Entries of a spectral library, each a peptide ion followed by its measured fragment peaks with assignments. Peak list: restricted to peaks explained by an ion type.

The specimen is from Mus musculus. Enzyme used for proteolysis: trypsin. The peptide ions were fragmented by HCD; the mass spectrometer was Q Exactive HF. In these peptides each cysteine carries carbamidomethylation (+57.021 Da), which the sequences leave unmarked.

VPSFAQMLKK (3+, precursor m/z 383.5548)
101.071 / 14 imm. Q
104.053 / 16 imm. M
120.081 / 36 imm. F
129.102 / 100 y(1)-H2O
130.086 / 21 y(1)-NH3
147.112 / 41 y(1)
169.133 / 21 a(2)
197.128 / 11 b(2)
257.196 / 8 y(2)-H2O
275.208 / 27 y(2)
314.149 / 13 int. PSF-H2O
331.144 / 11 int. AQM
332.161 / 17 int. PSF
388.292 / 20 y(3)
403.196 / 13 int. PSFA
476.765 / 10 y(8)^2+
519.335 / 28 y(4)
525.293 / 8 y(9)^2+
531.254 / 11 int. PSFAQ
647.385 / 12 y(5)
718.421 / 45 y(6)
865.489 / 24 y(7)
952.516 / 31 y(8)
Assignment confidence: secure, 99%

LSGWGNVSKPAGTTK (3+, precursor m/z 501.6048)
129.102 / 100 y(1)-H2O
130.086 / 15 y(1)-NH3
147.112 / 21 y(1)
159.091 / 34 imm. W
173.128 / 35 a(2)
201.123 / 23 b(2)
248.159 / 10 y(2)
530.293 / 12 y(11)^2+
574.319 / 38 y(6)
651.840 / 13 y(13)^2+
695.357 / 16 y(14)^2+
695.859 / 16 y(14)^2+ 13C
789.445 / 36 y(8)
888.506 / 9 y(9)
1059.577 / 14 y(11)
Assignment confidence: secure, 99%